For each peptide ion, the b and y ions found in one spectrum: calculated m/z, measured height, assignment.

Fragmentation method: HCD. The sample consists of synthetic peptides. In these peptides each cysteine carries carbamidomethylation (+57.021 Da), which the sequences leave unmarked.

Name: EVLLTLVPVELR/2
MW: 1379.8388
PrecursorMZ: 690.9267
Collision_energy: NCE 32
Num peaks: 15
175.12 6 y1
229.12 60 b2
288.20 16 y2
342.20 39 b3
417.25 2 y3
455.29 6 b4
516.31 1 y4
556.33 7 b5
613.37 100 y5
669.42 2 b6
712.44 52 y6
825.52 43 y7
926.57 77 y8
1039.65 32 y9
1152.74 12 y10

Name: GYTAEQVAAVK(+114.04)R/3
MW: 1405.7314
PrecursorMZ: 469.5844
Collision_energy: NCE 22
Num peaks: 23
175.12 6 y1
221.09 28 b2
258.67 5 y3++
294.18 11 y4++
322.14 12 b3
329.70 16 y5++
379.24 4 y6++
393.18 3 b4
417.26 22 y2
443.27 6 y7++
507.79 16 y8++
516.33 31 y3
522.22 2 b5
543.31 26 y9++
587.36 70 y4
593.83 100 y10++
650.28 6 b6
658.40 59 y5
749.35 4 b7
757.47 13 y6
820.38 1 b8
885.53 4 y7
1014.57 2 y8

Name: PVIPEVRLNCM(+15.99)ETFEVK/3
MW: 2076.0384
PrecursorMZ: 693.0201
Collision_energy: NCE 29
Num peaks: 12
147.11 10 y1
197.13 100 b2
246.18 14 y2
310.21 20 b3
375.22 3 y3
522.29 2 y4
623.34 5 y5
771.38 9 y12++
835.90 3 y13++
884.42 100 y14++
940.97 27 y15++
990.50 7 y16++

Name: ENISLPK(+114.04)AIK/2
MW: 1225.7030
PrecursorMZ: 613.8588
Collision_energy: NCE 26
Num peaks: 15
147.11 6 y1
244.09 33 b2
260.20 2 y2
331.23 4 y3
357.18 10 b3
392.26 1 y6++
444.21 4 b4
492.32 5 y8++
549.34 4 y9++
557.29 7 b5
573.37 2 y4
670.42 100 y5
783.51 21 y6
870.54 74 y7
983.62 22 y8

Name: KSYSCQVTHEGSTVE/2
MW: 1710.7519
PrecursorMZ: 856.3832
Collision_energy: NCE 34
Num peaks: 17
148.06 68 y1
216.13 73 b2
247.13 55 y2
348.18 9 y3
379.20 36 b3
466.23 27 b4
546.25 59 b9++
610.77 86 b10++
621.27 18 y6
626.26 32 b5
639.28 100 b11++
682.80 32 b12++
733.32 14 b13++
754.32 32 b6
758.33 82 y7
853.39 59 b7
859.38 41 y8

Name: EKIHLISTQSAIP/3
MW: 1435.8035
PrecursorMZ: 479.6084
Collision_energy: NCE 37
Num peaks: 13
116.07 100 y1
229.15 3 y2
258.14 1 b2
371.23 3 b3
461.77 2 b8++
508.29 6 b4
525.80 2 b9++
621.37 7 b5
734.46 7 b6
821.49 3 b7
922.54 2 b8
1050.59 1 b9
1208.66 1 b11

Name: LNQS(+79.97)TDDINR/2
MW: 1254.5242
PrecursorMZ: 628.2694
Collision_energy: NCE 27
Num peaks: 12
175.12 27 y1
228.13 94 b2
289.16 73 y2
356.19 43 b3
402.25 55 y3
514.71 100 y8++
517.27 67 y4
571.73 98 y9++
632.30 76 y5
733.35 91 y6
900.35 98 y7
1028.40 19 y8

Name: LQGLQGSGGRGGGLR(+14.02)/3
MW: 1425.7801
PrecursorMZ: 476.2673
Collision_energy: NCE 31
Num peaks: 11
189.13 3 y1
242.15 6 b2
299.17 5 b3
372.22 2 y8++
415.73 2 y9++
444.24 17 y10++
473.28 2 y5
508.27 17 y11++
564.82 6 y12++
593.33 100 y13++
657.36 12 y14++

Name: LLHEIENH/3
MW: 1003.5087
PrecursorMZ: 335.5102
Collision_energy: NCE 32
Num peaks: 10
156.08 100 y1
270.12 35 y2
364.23 11 b3
389.68 56 y6++
399.16 19 y3
446.22 6 y7++
493.28 7 b4
512.25 17 y4
641.29 24 y5
778.35 3 y6

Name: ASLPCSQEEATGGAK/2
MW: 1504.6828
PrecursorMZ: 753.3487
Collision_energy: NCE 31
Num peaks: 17
147.11 3 y1
159.08 2 b2
218.15 1 y2
275.17 2 y3
332.19 5 y4
433.24 5 y5
504.28 7 y6
569.25 5 y11++
617.77 100 y12++
633.32 7 y7
674.31 8 y13++
762.36 10 y8
873.38 2 b8
890.42 6 y9
977.45 28 y10
1137.48 20 y11
1234.54 41 y12